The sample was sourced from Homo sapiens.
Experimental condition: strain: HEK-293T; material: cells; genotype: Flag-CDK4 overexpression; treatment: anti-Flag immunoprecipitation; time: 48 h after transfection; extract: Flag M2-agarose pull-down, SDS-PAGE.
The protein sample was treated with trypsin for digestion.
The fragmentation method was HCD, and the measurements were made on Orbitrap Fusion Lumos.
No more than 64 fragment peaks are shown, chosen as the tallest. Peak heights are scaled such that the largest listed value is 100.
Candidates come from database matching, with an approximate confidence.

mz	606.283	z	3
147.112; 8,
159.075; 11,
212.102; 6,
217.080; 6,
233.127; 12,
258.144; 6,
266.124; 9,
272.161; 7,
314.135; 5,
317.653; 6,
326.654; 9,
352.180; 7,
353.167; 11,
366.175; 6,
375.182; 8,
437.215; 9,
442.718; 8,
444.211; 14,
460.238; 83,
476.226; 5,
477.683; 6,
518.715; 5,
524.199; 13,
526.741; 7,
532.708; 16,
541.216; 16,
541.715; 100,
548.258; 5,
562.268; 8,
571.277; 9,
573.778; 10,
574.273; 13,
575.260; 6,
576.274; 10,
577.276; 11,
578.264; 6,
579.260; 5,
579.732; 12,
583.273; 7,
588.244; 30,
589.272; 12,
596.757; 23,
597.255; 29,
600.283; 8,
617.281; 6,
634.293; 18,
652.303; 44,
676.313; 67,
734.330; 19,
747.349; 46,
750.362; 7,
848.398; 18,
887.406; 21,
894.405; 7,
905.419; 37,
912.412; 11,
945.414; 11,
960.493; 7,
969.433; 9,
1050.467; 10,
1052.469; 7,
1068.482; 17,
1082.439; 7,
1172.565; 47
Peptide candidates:
- ELH[+57.0215]NTPYGTASEPSEK - 0.45
- E[+57.0215]LHNTPYGTASEPSEK - 0.20
- [+57.0215]-ELHNTPYGTASEPSEK - 0.10
The peaks do not settle the modification site.
Neutral mass: 1815.827 Da
Fragment annotation for the leading candidate:
147.112	y1
159.075	internal-GT
217.080	internal-SE
258.144	y2-18
314.135	internal-SEP
317.653	b5-18^2
326.654	b5^2
366.175	b6-18^2
375.182	b6^2
437.215	b3
444.211	y9-18^2
460.238	y4
526.741	b9-18^2
583.273	y11^2
600.283	parent-18^3
634.293	b5-18
652.303	b5
676.313	y6
747.349	y7
848.398	y8
887.406	y9-18
894.405	b7-18
905.419	y9
912.412	b7
969.433	b8
1050.467	y10-18
1052.469	b9-18
1068.482	y10